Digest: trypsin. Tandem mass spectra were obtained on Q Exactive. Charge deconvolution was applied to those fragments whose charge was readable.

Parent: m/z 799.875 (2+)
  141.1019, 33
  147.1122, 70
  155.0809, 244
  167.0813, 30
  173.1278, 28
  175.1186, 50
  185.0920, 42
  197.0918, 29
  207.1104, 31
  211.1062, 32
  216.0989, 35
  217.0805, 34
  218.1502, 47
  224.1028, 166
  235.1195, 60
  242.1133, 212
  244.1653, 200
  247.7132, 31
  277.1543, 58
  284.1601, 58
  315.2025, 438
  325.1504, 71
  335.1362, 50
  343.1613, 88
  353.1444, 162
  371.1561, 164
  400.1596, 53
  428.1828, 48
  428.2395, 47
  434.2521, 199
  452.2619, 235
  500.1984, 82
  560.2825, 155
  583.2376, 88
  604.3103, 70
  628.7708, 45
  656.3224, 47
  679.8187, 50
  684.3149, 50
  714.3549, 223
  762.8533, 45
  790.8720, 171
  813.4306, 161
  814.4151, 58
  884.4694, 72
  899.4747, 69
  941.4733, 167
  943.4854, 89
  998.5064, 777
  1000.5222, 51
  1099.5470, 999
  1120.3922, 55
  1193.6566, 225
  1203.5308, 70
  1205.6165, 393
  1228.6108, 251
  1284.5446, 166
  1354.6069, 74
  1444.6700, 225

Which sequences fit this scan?
  GPSEETGGAVFDHPAK, probability 0.99

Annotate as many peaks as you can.
  147.1122 y1
  155.0809 b2
  167.0813 internal PS-H2O
  185.0920 internal PS
  216.0989 internal TGG
  217.0805 internal SE
  218.1502 y2
  224.1028 b3-H2O
  235.1195 internal HP
  242.1133 b3
  315.2025 y3
  343.1613 a4
  353.1444 b4-H2O
  371.1561 b4
  400.1596 internal FDH
  434.2521 y4-H2O
  452.2619 y4
  500.1984 b5
  583.2376 b6-H2O
  714.3549 y6
  762.8533 y15-NH3 2+
  790.8720 precursor-H2O 2+
  813.4306 y7
  884.4694 y8
  941.4733 y9
  998.5064 y10
  1099.5470 y11
  1228.6108 y12
  1284.5446 b13
  1444.6700 y14

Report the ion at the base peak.
Identity of m/z 1099.5470: y11 - the last 11 residues (TGGAVFDHPAK), charge 1+.

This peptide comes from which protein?
Cyclin-T1 (CCNT1, O60563), residues 575 to 590.

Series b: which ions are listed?
b2, b3, b4, b5 and b13.

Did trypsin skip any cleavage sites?
No site was missed.